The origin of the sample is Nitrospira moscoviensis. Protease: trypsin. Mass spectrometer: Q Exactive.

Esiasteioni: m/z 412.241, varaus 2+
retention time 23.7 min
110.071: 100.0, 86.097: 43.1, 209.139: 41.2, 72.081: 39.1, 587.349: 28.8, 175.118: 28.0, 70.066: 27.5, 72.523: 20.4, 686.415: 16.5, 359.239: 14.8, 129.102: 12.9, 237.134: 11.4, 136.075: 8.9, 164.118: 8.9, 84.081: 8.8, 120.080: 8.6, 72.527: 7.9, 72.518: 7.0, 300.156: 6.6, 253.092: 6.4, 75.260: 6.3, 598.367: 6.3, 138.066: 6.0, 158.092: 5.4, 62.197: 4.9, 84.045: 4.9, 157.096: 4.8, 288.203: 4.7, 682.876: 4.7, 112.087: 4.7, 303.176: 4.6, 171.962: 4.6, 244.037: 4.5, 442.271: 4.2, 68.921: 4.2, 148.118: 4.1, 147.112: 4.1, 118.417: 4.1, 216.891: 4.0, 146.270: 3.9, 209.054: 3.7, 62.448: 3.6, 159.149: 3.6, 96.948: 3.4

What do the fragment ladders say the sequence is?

For precursor m/z 412.241 and charge 2+: neutral mass 822.467 Da.

Start at 19.018 (water plus a proton) and follow the y series from the C-terminus:
y1 175.118: +156.100 = R
y2 288.203: +113.085 = L/I
y3 359.239: +71.036 = A
y5 587.349: +228.110 = perhaps D + L/I, or E + V, or M + P (order unknown)
y6 686.415: +99.066 = V
From the last y ion to the whole peptide (MH+): 137.06 = H

Together the steps give HV[228.110]ALR, with each open stretch written as its mass. L stands for leucine or isoleucine, which have the same mass.

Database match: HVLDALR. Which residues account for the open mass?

228.110 Da is LD, whose residues add up to 228.111.
The whole peptide comes to 822.471 Da, against 822.467 measured.

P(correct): 0.99
Ions assigned: {"110.071": "imm H", "86.097": "imm L/I", "209.139": "a2", "72.081": "imm V", "587.349": "y5", "175.118": "y1", "686.415": "y6", "359.239": "y3", "237.134": "b2", "300.156": "internal LDA", "158.092": "y1-NH3", "288.203": "y2", "112.087": "imm R-NH3"}